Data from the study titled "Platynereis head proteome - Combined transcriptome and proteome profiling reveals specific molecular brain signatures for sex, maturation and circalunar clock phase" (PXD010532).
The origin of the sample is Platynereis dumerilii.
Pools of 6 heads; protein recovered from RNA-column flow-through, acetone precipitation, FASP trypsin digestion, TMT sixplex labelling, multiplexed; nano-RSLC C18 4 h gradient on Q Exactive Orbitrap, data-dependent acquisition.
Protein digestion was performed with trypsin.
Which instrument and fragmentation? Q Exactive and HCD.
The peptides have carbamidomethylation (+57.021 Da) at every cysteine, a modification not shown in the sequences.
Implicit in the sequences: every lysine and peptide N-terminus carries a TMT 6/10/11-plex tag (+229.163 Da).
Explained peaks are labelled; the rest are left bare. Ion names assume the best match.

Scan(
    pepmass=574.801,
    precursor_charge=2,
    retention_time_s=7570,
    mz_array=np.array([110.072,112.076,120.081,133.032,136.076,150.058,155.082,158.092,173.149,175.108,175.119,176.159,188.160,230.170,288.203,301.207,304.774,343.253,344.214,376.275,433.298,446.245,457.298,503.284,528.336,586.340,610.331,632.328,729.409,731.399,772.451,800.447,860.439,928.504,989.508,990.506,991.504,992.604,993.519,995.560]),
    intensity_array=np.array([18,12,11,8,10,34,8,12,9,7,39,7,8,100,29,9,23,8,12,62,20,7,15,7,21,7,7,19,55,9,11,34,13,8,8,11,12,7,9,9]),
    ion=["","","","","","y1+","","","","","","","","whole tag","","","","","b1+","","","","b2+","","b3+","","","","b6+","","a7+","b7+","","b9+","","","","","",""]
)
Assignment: NIASGGAAGAM (99%)
Elemental formula: C44[13C]4H82N13[15N]O16S
Theoretical neutral mass: 1147.5858 Da
Matched intensity: 41%
Bond coverage: 7 of 10
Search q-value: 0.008
Observed mass: 1147.587 Da
Order not fixed by the main ion series: S4-G6, A8-G9